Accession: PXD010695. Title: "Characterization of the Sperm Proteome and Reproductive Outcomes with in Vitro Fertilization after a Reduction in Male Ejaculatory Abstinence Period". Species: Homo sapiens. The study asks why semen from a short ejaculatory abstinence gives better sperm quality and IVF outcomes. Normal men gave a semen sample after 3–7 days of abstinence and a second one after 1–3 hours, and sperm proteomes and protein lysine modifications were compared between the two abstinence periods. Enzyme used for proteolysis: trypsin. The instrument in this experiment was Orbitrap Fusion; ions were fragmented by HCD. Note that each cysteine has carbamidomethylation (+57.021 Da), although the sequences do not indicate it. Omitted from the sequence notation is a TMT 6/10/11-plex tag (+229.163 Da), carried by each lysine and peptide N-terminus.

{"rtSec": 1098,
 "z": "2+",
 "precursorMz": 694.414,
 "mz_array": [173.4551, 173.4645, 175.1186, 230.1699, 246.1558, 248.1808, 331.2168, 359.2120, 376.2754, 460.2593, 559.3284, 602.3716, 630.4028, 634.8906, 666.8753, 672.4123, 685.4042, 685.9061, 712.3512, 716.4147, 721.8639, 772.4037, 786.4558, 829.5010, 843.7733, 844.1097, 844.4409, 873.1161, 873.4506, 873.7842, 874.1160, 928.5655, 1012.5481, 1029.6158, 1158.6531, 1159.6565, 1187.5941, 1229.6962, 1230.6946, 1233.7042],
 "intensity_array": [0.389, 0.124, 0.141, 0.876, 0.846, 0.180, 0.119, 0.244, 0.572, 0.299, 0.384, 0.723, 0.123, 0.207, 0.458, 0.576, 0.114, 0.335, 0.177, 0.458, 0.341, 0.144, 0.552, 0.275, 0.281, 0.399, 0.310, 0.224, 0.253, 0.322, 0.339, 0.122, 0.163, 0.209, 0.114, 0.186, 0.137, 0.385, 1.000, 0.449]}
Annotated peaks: 376.2754 = y1 +K; 602.3716 = y3 +PE; 716.4147 = y4 +N; 829.5010 = y5 +I; 928.5655 = y6 +V; 1029.6158 = y7 +T; 359.2120 = b1 +E; 460.2593 = b2 +T; 559.3284 = b3 +V; 672.4123 = b4 +I; 786.4558 = b5 +N; 1012.5481 = b7 +PE; 331.2168 = a1; 685.4042 = prec-H2O++; 685.9061 = prec-NH3++; 230.1699 = tag ion
Shortlist:
1) ETVINPEK [firm, 99%]
PTMs: only the fixed ones; Elemental formula: C56[13C]8H108N12[15N]2O19; Share of listed intensity explained: 44%; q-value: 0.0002; Protein: Tandem C2 domains nuclear protein (TC2N, Q8N9U0); Organism: Homo sapiens; Precursor neutral mass: 1386.813 Da